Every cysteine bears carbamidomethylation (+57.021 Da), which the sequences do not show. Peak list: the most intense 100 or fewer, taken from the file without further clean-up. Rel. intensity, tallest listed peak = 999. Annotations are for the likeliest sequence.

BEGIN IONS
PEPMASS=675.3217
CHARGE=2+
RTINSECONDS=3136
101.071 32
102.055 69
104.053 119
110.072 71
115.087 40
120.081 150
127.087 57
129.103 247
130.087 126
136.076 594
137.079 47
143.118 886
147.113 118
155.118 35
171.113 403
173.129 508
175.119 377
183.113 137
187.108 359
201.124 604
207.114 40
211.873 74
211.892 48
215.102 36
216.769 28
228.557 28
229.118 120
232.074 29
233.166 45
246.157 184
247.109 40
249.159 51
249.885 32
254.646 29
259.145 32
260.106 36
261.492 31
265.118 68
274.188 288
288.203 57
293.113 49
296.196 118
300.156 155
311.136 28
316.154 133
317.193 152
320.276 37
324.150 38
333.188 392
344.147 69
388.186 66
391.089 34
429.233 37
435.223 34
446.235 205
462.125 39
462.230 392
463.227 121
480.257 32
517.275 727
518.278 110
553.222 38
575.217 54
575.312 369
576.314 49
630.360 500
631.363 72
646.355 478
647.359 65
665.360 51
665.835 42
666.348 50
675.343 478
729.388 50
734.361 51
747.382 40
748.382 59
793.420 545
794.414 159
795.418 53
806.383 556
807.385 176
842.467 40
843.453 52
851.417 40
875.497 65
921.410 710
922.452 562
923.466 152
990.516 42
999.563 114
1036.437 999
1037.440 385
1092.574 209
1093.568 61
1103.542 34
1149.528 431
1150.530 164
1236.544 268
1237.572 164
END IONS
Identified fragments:
- 175.119: y1
- 333.188: y3
- 462.230: y4
- 575.312: y5
- 646.355: y6
- 806.383: y7
- 921.410: y8
- 1036.437: y9
- 1149.528: y10
- 1236.544: y11
- 201.124: b2
- 429.233: b4
- 183.113: b2-H2O
- 296.196: b3-H2O
- 173.129: a2
- 229.118: int(LD)
- 232.074: int(CA)
- 300.156: int(IEG)
- 344.147: int(LDD)
- 391.089: int(DDC)
- 102.055: Imm-E
- 576.314: y5 M+1
- 647.359: y6 M+1
- 807.385: y7 M+1
- 1037.440: y9 M+1
- 1150.530: y10 M+1
Interpretation: LSLDDCAIEGTR - 50%; or LSIDDCAIEGTR - 50%
Measured neutral mass: 1348.629 Da

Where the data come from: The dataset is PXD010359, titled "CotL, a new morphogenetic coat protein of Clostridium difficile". The specimen is from Clostridioides difficile 630. Sample conditions: strain: 630; material: spores; extract: total spore proteins, urea 8 M. Proteolysis was carried out with trypsin. Acquired on Q Exactive HF with HCD.